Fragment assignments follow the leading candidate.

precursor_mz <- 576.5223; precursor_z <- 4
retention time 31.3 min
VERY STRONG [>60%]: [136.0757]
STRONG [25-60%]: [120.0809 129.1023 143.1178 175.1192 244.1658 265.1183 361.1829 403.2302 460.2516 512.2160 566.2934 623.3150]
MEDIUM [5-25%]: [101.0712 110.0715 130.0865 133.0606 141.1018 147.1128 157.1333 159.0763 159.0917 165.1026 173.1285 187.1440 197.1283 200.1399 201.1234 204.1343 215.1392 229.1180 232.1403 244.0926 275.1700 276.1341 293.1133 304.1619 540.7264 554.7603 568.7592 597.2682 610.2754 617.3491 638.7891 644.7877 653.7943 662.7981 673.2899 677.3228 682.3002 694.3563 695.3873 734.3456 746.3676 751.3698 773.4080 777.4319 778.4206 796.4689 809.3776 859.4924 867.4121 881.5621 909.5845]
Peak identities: 175.1192 = y1 +R; 304.1619 = y2 +E; 403.2302 = y3 +V; 566.2934 = y4 +Y; 694.3563 = y5 +Q; 809.3776 = y6 +D; 276.1341 = b2 +FQ; 540.7264 = b9++; 597.2682 = b10++ +I; 677.3228 = y5-NH3; 638.7891 = b11-H2O++; 682.3002 = b12-H2O++; 101.0712 = Imm-Q; 110.0715 = Imm-H; 120.0809 = Imm-F; 136.0757 = Imm-Y
Best candidate: FQSSHH(+57.02)PSDITSLDQYVER
How sure: outside chance, 20%
Alternative assignments: FQSSH(+57.02)HPSDITSLDQYVER - outside chance, 20%; FQSSHHPSD(+57.02)ITSLDQYVER - outside chance, 15%; FQSSHHPSDITSLDQYVE(+57.02)R - outside chance, 10%
Measured neutral mass: 2302.060 Da

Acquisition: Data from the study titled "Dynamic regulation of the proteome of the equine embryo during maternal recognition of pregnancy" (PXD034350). Organism: Equus caballus. The sample: material: embryo (conceptus). Peptides were produced with trypsin as the protease. Peptides were fragmented with HCD and the spectra were recorded on Q Exactive HF.